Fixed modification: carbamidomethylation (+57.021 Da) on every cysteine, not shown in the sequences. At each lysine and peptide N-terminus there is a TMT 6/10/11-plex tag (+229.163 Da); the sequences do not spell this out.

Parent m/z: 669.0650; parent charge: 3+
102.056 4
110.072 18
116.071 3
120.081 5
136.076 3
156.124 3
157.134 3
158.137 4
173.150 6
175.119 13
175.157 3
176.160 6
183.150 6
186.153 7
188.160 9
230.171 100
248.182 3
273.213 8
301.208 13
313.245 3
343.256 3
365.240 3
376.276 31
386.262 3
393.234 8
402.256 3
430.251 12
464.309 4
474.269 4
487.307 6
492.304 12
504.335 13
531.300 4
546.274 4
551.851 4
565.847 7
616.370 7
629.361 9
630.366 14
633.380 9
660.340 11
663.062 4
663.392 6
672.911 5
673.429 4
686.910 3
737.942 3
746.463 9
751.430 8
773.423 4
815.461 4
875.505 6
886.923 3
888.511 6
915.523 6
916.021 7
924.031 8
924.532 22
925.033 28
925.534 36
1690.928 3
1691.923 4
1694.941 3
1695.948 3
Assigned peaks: 376.28 y1 +K; 504.34 y2 +Q; 633.38 y3 +E; 746.46 y4 +L; 875.51 y5 +E; 673.43 y7++ +LK; 737.94 y8++ +E; 492.30 y8+++; 301.21 b1 +A; 430.25 b2 +E; 531.30 b3 +T; 660.34 b4 +E; 773.42 b5 +L; 565.85 b6++ +K; 630.37 b7++ +E; 686.91 b8++ +L; 751.43 b9++ +E; 815.46 b10++ +Q; 487.31 y2-NH3; 273.21 a1; 402.26 a2; 663.06 precursor-H2O+++; 663.39 precursor-NH3+++; 102.06 Imm-E; 230.17 cleaved tag
Peptide candidates:
1) AETELKELEQK: high, 99%
Modifications: only the fixed ones; Molecular formula: C80[13C]12H156N17[15N]3O28; Error: +1.0 ppm; Share of listed intensity explained: 52%; Precursor neutral mass: 2004.173 Da

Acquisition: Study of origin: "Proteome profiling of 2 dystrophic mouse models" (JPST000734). Sample from Mus musculus. Recorded for this sample: strain: C57BL/6 background; material: tibialis anterior muscle; health: mixed: healthy and Duchenne muscular dystrophy models; multiplexed genotypes: wild type, mdx, mdx52 (3 mice each); fraction: IEF fraction 48. Proteins were subjected to digestion with trypsin. Spectra were recorded on Q Exactive using HCD fragmentation.